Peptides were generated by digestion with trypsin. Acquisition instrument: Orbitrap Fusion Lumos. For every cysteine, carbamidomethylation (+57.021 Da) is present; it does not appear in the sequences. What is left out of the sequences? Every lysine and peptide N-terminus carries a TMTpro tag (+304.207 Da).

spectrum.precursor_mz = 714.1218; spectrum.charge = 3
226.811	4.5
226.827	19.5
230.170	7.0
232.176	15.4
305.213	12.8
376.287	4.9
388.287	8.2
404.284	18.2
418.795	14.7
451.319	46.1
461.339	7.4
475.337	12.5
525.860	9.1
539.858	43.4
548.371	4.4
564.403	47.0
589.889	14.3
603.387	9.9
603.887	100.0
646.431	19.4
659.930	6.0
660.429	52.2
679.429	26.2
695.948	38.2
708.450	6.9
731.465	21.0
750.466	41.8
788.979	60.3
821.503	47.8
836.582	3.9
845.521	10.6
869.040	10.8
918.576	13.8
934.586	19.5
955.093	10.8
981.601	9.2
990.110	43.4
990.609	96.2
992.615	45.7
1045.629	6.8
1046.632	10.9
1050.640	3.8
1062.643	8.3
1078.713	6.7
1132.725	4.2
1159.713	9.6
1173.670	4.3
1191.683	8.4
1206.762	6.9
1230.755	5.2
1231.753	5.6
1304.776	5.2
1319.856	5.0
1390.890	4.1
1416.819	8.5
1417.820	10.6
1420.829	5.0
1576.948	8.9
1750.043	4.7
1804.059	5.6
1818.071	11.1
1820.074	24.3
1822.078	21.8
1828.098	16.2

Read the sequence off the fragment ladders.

A neutral mass of 2139.344 Da follows from the precursor at m/z 714.1218 with charge 3+.

y ladder from the C-terminus, baseline water + proton = 19.018:
y1 451.319: +432.301 = K(+304.21)
y2 564.403: +113.084 = L/I
y3 679.429: +115.026 = D
y4 750.466: +71.037 = A
y5 821.503: +71.037 = A
y6 934.586: +113.083 = L/I
y7 1062.643: +128.057 = Q
y8 1191.683: +129.040 = E
y9 1304.776: +113.093 = L/I
From: last y ion; to: whole peptide (MH+); difference: 835.57 = a gap consistent with K(+304.21) + V, after taking off the terminal +304.21

Series: b; read from: N-terminus; start: a proton (1.007):
b1 404.284: +403.277 = V with the terminal +304.21
b2 836.582: +432.298 = K(+304.21)
b4 1078.713: +242.131 = a gap consistent with E + L/I
b5 1206.762: +128.049 = Q
b6 1319.856: +113.094 = L/I
b7 1390.890: +71.034 = A
b9 1576.948: +186.058 = a gap consistent with A + D, or E + G
Going from the last b ion to the whole peptide (MH+ minus water): 545.39 = a gap consistent with K(+304.21) + L/I

Assigned peptide VKLEQIAADIK, theoretical mass 2139.345 Da. The ladders do not distinguish L from I.

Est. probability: 0.99
Fragment assignments: 305.213 (intact tag), 376.287 (a1), 404.284 (b1), 418.795 (b2++), 451.319 (y1), 475.337 (b3++), 539.858 (b4++), 564.403 (y2), 603.887 (b5++), 660.429 (b6++), 679.429 (y3), 695.948 (b7++), 708.450 (precursor-NH3+++), 731.465 (b8++), 750.466 (y4), 788.979 (b9++), 821.503 (y5), 836.582 (b2), 845.521 (b10++), 869.040 (y10++), 934.586 (y6), 1062.643 (y7), 1078.713 (b4), 1173.670 (y8-H2O), 1191.683 (y8), 1206.762 (b5), 1304.776 (y9), 1319.856 (b6), 1390.890 (b7), 1576.948 (b9)